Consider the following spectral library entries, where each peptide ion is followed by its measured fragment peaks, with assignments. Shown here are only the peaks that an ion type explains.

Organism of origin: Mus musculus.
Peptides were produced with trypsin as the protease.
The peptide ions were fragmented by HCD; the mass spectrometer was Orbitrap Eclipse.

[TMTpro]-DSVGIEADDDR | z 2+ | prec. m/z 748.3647
<pre>
158.092 = 7 <y1-NH3>
175.119 = 57 <y1>
273.120 = 9 <y2-NH3>
290.146 = 100 <y2>
300.155 = 2 <int GIE>
305.215 = 6 <whole tag>
388.147 = 5 <y3-NH3>
405.173 = 53 <y3>
420.242 = 29 <b1>
479.278 = 3 <a2>
503.173 = 6 <y4-NH3>
507.274 = 14 <b2>
520.200 = 6 <y4>
574.210 = 2 <y5-NH3>
578.347 = 7 <a3>
591.237 = 29 <y5>
606.342 = 16 <b3>
663.364 = 32 <b4>
720.280 = 7 <y6>
739.361 = 4 <p-H2O^2+>
776.448 = 19 <b5>
833.364 = 4 <y7>
873.359 = 3 <y8-NH3>
890.385 = 17 <y8>
905.490 = 18 <b6>
976.527 = 6 <b7>
989.453 = 9 <y9>
1058.475 = 5 <y10-H2O>
1076.485 = 94 <y10>
1091.554 = 13 <b8>
1206.580 = 22 <b9>
1321.597 = 14 <b10>
</pre>
ID confidence: near certain

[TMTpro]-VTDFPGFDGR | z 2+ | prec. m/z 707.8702
<pre>
112.087 = 1 <imm. R-NH3>
120.081 = 6 <imm. F>
155.082 = 2 <int PG>
158.092 = 4 <y1-NH3>
175.119 = 6 <y1>
215.114 = 4 <y2-NH3>
232.141 = 68 <y2>
302.150 = 3 <int FPG>
305.215 = 6 <whole tag>
330.141 = 3 <y3-NH3>
347.168 = 2 <y3>
376.288 = 8 <a1>
404.283 = 14 <b1>
417.177 = 10 <int DFPG>
505.331 = 4 <b2>
551.257 = 5 <y5>
620.358 = 42 <b3>
631.284 = 9 <y6-NH3>
648.310 = 18 <y6>
698.862 = 2 <p-H2O^2+>
739.431 = 5 <a4>
767.426 = 18 <b4>
777.368 = 6 <y7-H2O>
778.352 = 5 <y7-NH3>
795.378 = 100 <y7>
893.378 = 2 <y8-NH3>
910.405 = 5 <y8>
921.500 = 6 <b6>
1011.453 = 14 <y9>
1040.571 = 2 <a7>
1068.568 = 2 <b7>
1183.593 = 9 <b8>
</pre>
ID confidence: near certain

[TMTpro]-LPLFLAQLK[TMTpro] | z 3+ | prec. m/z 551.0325
<pre>
120.081 = 100 <imm. F>
200.103 = 2 <int AQ>
305.214 = 11 <whole tag>
390.303 = 4 <a1>
418.298 = 28 <b1>
451.320 = 21 <y1>
515.351 = 3 <b2>
564.404 = 12 <y2>
600.440 = 5 <a3>
628.436 = 30 <b3>
675.435 = 2 <y3-NH3>
692.463 = 4 <y3>
747.509 = 3 <a4>
763.502 = 3 <y4>
775.504 = 25 <b4>
888.590 = 2 <b5>
</pre>
ID confidence: near certain

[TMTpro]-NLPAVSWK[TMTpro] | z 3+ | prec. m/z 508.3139
<pre>
141.103 = 3 <int PA-CO>
159.092 = 28 <imm. W>
159.113 = 2 <int VS-CO>
169.097 = 7 <int PA>
187.108 = 2 <int VS>
246.124 = 12 <int SW-CO>
268.166 = 3 <int PAV>
274.119 = 4 <int SW>
305.215 = 8 <whole tag>
310.690 = 14 <y2-NH3^2+>
319.204 = 2 <y2^2+>
355.198 = 1 <int PAVS>
391.263 = 3 <a1>
419.258 = 42 <b1>
451.320 = 85 <y1>
504.347 = 15 <a2>
532.342 = 100 <b2>
629.395 = 6 <b3>
637.400 = 24 <y2>
672.437 = 14 <a4>
683.406 = 2 <b4-NH3>
700.432 = 70 <b4>
706.422 = 3 <y3-H2O>
724.432 = 33 <y3>
771.506 = 3 <a5>
799.501 = 8 <b5>
823.500 = 3 <y4>
868.522 = 6 <b6-H2O>
886.532 = 5 <b6>
894.537 = 1 <y5>
895.540 = 1 <y5 13C>
</pre>
ID confidence: near certain

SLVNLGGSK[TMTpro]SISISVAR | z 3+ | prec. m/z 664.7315
<pre>
173.129 = 39 <a2>
175.119 = 7 <y1>
200.139 = 5 <int NL-CO>
201.123 = 33 <b2>
214.119 = 9 <int VN>
228.135 = 6 <int NL>
300.192 = 5 <b3>
305.215 = 7 <whole tag>
327.203 = 3 <int LVN>
396.224 = 3 <b4-H2O>
414.235 = 7 <b4>
432.257 = 4 <y4>
527.320 = 3 <b5>
545.341 = 3 <y5>
632.372 = 24 <y6>
632.899 = 7 <y9^2+>
634.385 = 3 <int GGSK[TMTpro]>
676.415 = 7 <y10^2+>
704.926 = 19 <y11^2+>
724.432 = 3 <b12^2+>
733.437 = 100 <y12^2+>
745.457 = 6 <y7>
789.978 = 30 <y13^2+>
832.488 = 19 <y8>
837.993 = 2 <y14-H2O^2+>
838.486 = 4 <y14-NH3^2+>
847.000 = 40 <y14^2+>
888.020 = 5 <y15-NH3^2+>
896.534 = 11 <y15^2+>
</pre>
ID confidence: near certain